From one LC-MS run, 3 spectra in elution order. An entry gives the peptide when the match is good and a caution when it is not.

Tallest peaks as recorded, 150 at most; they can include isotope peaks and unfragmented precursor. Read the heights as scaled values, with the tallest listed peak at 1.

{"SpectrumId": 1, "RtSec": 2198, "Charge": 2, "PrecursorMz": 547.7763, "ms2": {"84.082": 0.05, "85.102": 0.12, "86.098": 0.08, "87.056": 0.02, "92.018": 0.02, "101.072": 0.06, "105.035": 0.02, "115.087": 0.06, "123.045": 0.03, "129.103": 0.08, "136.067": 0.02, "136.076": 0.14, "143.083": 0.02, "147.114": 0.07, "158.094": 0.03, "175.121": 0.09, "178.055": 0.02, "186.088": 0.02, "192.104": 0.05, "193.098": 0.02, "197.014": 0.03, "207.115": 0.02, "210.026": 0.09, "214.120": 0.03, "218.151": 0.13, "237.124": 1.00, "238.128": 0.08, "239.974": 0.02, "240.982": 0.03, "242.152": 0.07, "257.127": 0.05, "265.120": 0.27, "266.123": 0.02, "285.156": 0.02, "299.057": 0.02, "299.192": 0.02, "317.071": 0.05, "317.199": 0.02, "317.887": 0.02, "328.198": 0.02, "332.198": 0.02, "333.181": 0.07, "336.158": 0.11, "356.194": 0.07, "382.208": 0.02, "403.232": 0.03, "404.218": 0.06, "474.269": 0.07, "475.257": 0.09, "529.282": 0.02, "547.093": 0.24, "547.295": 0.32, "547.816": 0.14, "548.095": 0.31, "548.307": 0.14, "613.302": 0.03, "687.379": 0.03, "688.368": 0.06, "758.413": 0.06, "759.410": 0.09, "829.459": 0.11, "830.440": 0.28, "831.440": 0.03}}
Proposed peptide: TYAANVAAN[Deamidated]AK - high, 90% or TYAAN[Deamidated]VAANAK - very low, 5%
Assigned peaks (top candidate): 147.114 is y1; 218.151 is y2; 333.181 is y3; 404.218 is y4; 475.257 is y5; 688.368 is y7; 759.410 is y8; 830.440 is y9; 265.120 is b2; 336.158 is b3; 129.103 is y1-18; 237.124 is a2; 115.087 is internal-AA-28; 143.083 is internal-AA; 158.094 is internal-AN-28; 186.088 is internal-AN; 214.120 is internal-NV; 242.152 is internal-VAA; 257.127 is internal-AAN; 285.156 is internal-ANV; 356.194 is internal-AANV; 84.082 is imm. K-17; 87.056 is imm. N; 136.076 is imm. Y; 238.128 is a2 isotope; 266.123 is b2 isotope; 831.440 is y9 isotope

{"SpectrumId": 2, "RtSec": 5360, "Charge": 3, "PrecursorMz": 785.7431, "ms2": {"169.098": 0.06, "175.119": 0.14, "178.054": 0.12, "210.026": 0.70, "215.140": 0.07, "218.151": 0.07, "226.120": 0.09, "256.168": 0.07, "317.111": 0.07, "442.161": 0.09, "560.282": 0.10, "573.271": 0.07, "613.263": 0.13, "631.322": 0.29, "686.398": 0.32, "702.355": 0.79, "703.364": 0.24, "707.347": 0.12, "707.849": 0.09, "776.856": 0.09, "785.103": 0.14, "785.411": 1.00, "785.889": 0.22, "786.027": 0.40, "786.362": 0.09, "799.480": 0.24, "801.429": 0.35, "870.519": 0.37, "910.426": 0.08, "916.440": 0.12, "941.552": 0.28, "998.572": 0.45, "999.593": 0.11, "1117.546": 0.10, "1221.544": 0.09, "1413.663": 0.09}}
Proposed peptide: SKPALTIMVPAGASNDVAANEAAR selected as M+1 - high, 90%
Assigned peaks: 175.119 is y1; 560.282 is y5; 631.322 is y6; 702.355 is y7; 801.429 is y8; 916.440 is y9; 1117.546 is y11; 1413.663 is y15; 707.347 is y15^2; 941.552 is b9; 785.411 is precursor^3; 169.098 is internal-PA; 215.140 is internal-LT; 226.120 is internal-PAG; 317.111 is internal-SND; 703.364 is y7 isotope; 707.849 is y15^2 isotope

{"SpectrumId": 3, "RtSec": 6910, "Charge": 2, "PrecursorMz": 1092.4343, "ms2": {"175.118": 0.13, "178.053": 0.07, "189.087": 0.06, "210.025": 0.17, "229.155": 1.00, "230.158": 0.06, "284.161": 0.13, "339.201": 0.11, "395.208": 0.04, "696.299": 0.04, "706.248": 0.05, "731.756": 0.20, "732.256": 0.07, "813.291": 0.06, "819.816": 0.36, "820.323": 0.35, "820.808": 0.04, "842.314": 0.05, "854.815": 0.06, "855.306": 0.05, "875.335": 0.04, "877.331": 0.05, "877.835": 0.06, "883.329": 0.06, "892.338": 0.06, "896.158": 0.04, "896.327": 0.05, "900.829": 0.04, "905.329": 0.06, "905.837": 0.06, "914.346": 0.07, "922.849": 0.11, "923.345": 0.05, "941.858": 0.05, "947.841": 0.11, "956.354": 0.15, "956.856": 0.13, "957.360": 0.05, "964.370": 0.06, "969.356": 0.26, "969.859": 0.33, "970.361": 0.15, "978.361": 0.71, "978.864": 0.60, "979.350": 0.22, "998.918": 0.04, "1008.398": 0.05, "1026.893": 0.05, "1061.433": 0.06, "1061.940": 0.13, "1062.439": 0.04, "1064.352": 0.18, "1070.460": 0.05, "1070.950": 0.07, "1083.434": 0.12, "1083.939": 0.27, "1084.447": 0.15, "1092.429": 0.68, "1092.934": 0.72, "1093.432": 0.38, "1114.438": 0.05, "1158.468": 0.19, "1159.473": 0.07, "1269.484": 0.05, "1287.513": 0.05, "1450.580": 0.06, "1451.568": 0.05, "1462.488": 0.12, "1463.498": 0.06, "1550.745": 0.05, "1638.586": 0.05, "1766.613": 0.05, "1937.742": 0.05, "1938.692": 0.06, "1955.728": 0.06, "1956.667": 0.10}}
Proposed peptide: TSIEDGMYEPEGDYTTQPL with a calcium ion in place of two protons (+37.947 Da); the site is not settled - low, 40% or another sequence or form - low, 60%
Assigned peaks: 229.155 is y2; 875.335 is y7; 1158.468 is y10; 1287.513 is y11; 1450.580 is y12; 189.087 is b2; 1462.488 is b13; 1955.728 is b17; 914.346 is y8-18; 1269.484 is y11-18; 284.161 is b3-18; 1008.398 is b9-18; 1937.742 is b17-18; 1938.692 is b17-17; 1083.434 is precursor-18^2; 1083.939 is precursor-17^2; 230.158 is y2 isotope; 1084.447 is precursor-17^2 isotope; 1159.473 is y10 isotope; 1463.498 is b13 isotope

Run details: The proteins were cleaved with trypsin. MS/MS acquired on Q Exactive.